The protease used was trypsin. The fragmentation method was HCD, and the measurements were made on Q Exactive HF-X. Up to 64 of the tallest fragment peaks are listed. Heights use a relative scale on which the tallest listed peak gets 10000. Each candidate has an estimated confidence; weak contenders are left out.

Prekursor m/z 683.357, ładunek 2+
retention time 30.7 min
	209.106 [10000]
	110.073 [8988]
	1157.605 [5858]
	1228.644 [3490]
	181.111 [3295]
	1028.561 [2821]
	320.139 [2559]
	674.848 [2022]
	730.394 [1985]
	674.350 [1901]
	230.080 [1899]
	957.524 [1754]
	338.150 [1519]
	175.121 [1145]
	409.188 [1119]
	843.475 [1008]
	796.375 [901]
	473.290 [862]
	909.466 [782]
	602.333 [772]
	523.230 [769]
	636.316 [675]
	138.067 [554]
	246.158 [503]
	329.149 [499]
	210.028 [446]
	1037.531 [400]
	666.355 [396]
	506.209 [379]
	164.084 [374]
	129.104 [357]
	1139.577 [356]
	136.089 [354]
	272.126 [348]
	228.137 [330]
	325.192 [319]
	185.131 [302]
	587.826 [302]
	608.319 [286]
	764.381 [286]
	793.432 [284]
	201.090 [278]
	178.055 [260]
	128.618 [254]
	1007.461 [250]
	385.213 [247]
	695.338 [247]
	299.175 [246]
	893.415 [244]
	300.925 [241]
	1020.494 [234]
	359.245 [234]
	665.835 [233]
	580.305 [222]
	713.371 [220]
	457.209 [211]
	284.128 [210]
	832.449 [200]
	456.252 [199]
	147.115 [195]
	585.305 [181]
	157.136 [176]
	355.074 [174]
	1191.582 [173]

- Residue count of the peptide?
  Its length is 12 residues.

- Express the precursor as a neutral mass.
  1364.699 Da [(m/z − 1.00728) × 2].

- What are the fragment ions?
  y1 +R 175.121
y2 +A 246.158
y3 +I 359.245
y4 +N 473.290
y5 +E 602.333
y6 +Q 730.394
y7 +I 843.475
y8 +N 957.524
y9 +A 1028.561
y10 +E 1157.605
y11 +A 1228.644
b2 +HA 209.106
b3 +E 338.150
b4 +A 409.188
b5 +N 523.230
b6 +I 636.316
b7 +Q 764.381
b8 +E 893.415
b9 +N 1007.461
b11 +IA 1191.582
y5-NH3 585.305
y6-NH3 713.371
b3-H2O 320.139
b5-NH3 506.209
a2 181.111
a6 608.319
prec-H2O²⁺ 674.350
prec-NH3²⁺ 674.848
internal-IA-CO 157.136
internal-IA 185.131
internal-AE 201.090
internal-NI 228.137
internal-AEA 272.126
internal-ANI 299.175
imm(H) 110.073

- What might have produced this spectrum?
  HAEANIQENIAR
Estimated confidence: firm, 99%
Not ruled out: n/a

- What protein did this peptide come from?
  Peptide chain release factor 2 (prfB, A0AB35G0A0, Leuconostoc gelidum), residues 8 to 19; number of other genes with the same peptide: 1.

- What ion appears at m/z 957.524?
  Assignment for m/z 957.524: y8, i.e. the last 8 residues (NIQENIAR), charge 1+.

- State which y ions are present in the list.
  y1, y2, y3, y4, y5, y6, y7, y8, y9, y10 and y11.